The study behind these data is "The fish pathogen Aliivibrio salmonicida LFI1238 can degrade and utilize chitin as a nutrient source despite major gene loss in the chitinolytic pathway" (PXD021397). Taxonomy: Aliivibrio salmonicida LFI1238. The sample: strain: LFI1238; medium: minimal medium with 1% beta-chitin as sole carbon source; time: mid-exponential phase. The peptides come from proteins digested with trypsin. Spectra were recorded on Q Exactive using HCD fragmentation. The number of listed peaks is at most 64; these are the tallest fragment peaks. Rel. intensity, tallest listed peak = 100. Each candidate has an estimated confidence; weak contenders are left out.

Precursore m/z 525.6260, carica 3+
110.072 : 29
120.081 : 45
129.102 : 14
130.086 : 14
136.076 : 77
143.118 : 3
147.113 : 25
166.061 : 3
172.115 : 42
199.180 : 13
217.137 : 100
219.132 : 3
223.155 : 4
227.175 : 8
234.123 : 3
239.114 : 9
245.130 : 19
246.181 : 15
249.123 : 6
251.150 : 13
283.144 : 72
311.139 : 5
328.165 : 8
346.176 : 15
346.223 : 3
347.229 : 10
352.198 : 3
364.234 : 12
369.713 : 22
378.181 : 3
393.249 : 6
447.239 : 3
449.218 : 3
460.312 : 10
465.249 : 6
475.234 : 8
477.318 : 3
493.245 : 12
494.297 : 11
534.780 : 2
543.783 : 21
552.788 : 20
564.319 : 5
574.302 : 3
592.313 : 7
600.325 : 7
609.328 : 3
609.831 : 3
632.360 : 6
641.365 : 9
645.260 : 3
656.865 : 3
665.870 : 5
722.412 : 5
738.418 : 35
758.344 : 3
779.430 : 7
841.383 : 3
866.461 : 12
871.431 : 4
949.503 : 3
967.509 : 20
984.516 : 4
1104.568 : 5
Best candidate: MIILHTSFGDITVK
Posterior probability: 0.99
Alternatives: none
Mods: none
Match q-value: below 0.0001
Taxon: Aliivibrio salmonicida
Precursor neutral mass: 1573.856 Da
Order not shown by the fragments: G9-D10
Identified fragments:
110.072 : 29 H immonium
120.081 : 45 F immonium
129.102 : 14 y1-H2O
130.086 : 14 y1-NH3
136.076 : 77 ?
143.118 : 3 ?
147.113 : 25 y1
166.061 : 3 ?
172.115 : 42 ?
199.180 : 13 II-CO internal
217.137 : 100 a2
219.132 : 3 ?
223.155 : 4 LH-CO internal
227.175 : 8 II internal
234.123 : 3 ?
239.114 : 9 HT internal
245.130 : 19 b2
246.181 : 15 y2
249.123 : 6 ?
251.150 : 13 LH internal
283.144 : 72 ?
311.139 : 5 ?
328.165 : 8 ?
346.176 : 15 ?
346.223 : 3 ?
347.229 : 10 y3
352.198 : 3 LHT internal
364.234 : 12 ILH internal
369.713 : 22 ?
378.181 : 3 ?
393.249 : 6 ?
447.239 : 3 ?
449.218 : 3 ?
460.312 : 10 y4
465.249 : 6 ?
475.234 : 8 ?
477.318 : 3 IILH internal
493.245 : 12 ?
494.297 : 11 ?
534.780 : 2 ?
543.783 : 21 y10-H2O 2+
552.788 : 20 y10 2+
564.319 : 5 ?
574.302 : 3 ?
592.313 : 7 ?
600.325 : 7 y11-H2O 2+
609.328 : 3 y11 2+
609.831 : 3 y11 2+ 13C
632.360 : 6 y6
641.365 : 9 ?
645.260 : 3 ?
656.865 : 3 y12-H2O 2+
665.870 : 5 y12 2+
722.412 : 5 y13 2+
738.418 : 35 ?
758.344 : 3 ?
779.430 : 7 y7
841.383 : 3 ?
866.461 : 12 y8
871.431 : 4 ?
949.503 : 3 y9-H2O
967.509 : 20 y9
984.516 : 4 ?
1104.568 : 5 y10
Likely also present: YFPFTFVK, charge 2, m/z 524.78; its peaks: 311.139 is b2 | 393.249 is y3 | 494.297 is y4 | 641.365 is y5 | 738.418 is y6